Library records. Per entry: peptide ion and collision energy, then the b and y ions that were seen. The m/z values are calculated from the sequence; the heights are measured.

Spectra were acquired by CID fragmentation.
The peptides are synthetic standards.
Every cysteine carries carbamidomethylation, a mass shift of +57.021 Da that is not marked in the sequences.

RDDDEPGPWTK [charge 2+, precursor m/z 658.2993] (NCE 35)
248.1605		8 (y2)
272.1353		4 (b2)
387.1623		20 (b3)
434.2398		2 (y3)
441.6830		4 (b8++)
502.1892		100 (b4)
522.7353		1 (y9++)
531.2925		13 (y4)
534.7227		3 (b9++)
585.2465		9 (b10++)
588.3140		6 (y5)
631.2318		82 (b5)
685.3668		65 (y6)
728.2845		2 (b6)
785.3060		26 (b7)
814.4094		38 (y7)
882.3588		3 (b8)
929.4363		17 (y8)
1044.4633		5 (y9)
1068.4381		30 (b9)
1159.4902		3 (y10)
1169.4858		14 (b10)

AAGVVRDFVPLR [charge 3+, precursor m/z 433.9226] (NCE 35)
143.0815		5 (b2)
193.1315		3 (y3++)
200.1030		2 (b3)
277.6741		1 (b6++)
299.1714		6 (b4)
335.1876		2 (b7++)
373.7134		2 (y6++)
385.2558		25 (y3)
398.2398		3 (b5)
408.7218		9 (b8++)
451.7640		5 (y7++)
458.2560		19 (b9++)
484.3242		4 (y4)
501.2982		47 (y8++)
506.7823		2 (b10++)
550.8324		4 (y9++)
554.3409		2 (b6)
579.3431		100 (y10++)
614.8617		11 (y11++)
816.4363		3 (b8)
915.5047		2 (b9)

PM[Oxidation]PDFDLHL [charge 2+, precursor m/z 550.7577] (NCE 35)
245.0954		41 (b2)
269.1608		8 (y2)
382.2449		26 (y3)
428.7136		4 (y7++)
457.1751		6 (b4)
485.2104		55 (b8++)
497.2718		2 (y4)
502.2313		6 (y8++)
604.2436		1 (b5)
644.3402		5 (y5)
719.2705		28 (b6)
759.3672		1 (y6)
832.3546		11 (b7)
856.4199		100 (y7)
969.4135		3 (b8)

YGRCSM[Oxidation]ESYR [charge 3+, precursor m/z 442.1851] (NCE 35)
175.1190		5 (y1)
221.0921		3 (b2)
269.1155		3 (b4++)
312.6316		3 (b5++)
338.1823		14 (y2)
351.1498		7 (y5++)
377.1932		17 (b3)
386.1493		21 (b6++)
394.6658		3 (y6++)
425.2143		47 (y3)
450.6706		5 (b7++)
474.6811		3 (y7++)
494.1866		5 (b8++)
537.2238		7 (b4)
552.7317		22 (y8++)
554.2569		78 (y4)
581.2424		100 (y9++)
624.2559		7 (b5)
701.2923		5 (y5)
771.2913		3 (b6)

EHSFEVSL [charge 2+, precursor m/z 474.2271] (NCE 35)
219.1339		63 (y2)
267.1088		1 (b2)
318.2024		9 (y3)
365.1638		1 (b6++)
408.6798		28 (b7++)
409.7058		1 (y7++)
447.2449		6 (y4)
501.2092		2 (b4)
630.2518		12 (b5)
681.3454		2 (y6)
729.3203		100 (b6)
816.3522		48 (b7)

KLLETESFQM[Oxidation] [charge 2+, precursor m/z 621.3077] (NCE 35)
242.1863		5 (b2)
294.1118		30 (y2)
355.2704		20 (b3)
441.1802		22 (y3)
474.7555		3 (b8++)
484.3130		52 (b4)
528.2123		47 (y4)
538.7848		6 (b9++)
585.3607		34 (b5)
657.2549		22 (y5)
714.4033		62 (b6)
758.3026		57 (y6)
801.4352		27 (b7)
887.3452		24 (y7)
948.5037		67 (b8)
1000.4292		13 (y8)
1076.5623		100 (b9)

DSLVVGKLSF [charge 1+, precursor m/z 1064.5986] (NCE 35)
316.1503		2 (b3)
415.2187		14 (b4)
494.2973		6 (y4)
514.2871		15 (b5)
551.3188		22 (y5)
571.3086		8 (b6)
650.3872		19 (y6)
699.4036		10 (b7)
749.4556		6 (y7)
812.4876		100 (b8)
862.5397		3 (y8)
899.5197		57 (b9)
949.5717		18 (y9)

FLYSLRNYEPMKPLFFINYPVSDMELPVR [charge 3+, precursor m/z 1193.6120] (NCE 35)
371.2401		2 (y3)
484.3242		7 (y4)
529.2769		2 (b8++)
613.3668		2 (y5)
642.3246		3 (b10++)
744.4073		15 (y6)
780.4403		6 (b6)
820.4187		2 (b13++)
859.4342		4 (y7)
876.9608		4 (b14++)
894.4832		6 (b7)
946.4662		9 (y8)
950.4949		3 (b15++)
1019.0294		3 (y17++)
1024.0292		4 (b16++)
1045.5347		4 (y9)
1057.5465		27 (b8)
1080.5712		6 (b17++)
1083.0768		3 (y18++)
1137.5927		19 (b18++)
1142.5874		100 (y10)
1148.5970		3 (y19++)
1186.5891		23 (b9)
1219.1243		12 (b19++)
1267.6506		2 (b20++)
1283.6418		3 (b10)
1305.6508		29 (y11)
1317.1849		1 (b21++)
1360.7009		2 (b22++)
1400.1979		2 (y23++)
1414.6824		23 (b11)
1418.2144		15 (b23++)
1419.6937		48 (y12)
1483.7346		1 (b24++)
1532.7777		16 (y13)
1534.7904		6 (y25++)
1542.7773		22 (b12)
1548.2559		10 (b25++)
1578.3065		2 (y26++)
1604.7980		9 (b26++)
1639.8301		1 (b13)
1659.8381		1 (y27++)
1679.8462		14 (y14)
1702.8585		2 (b28++)
1826.9146		6 (y15)
1939.9987		1 (y16)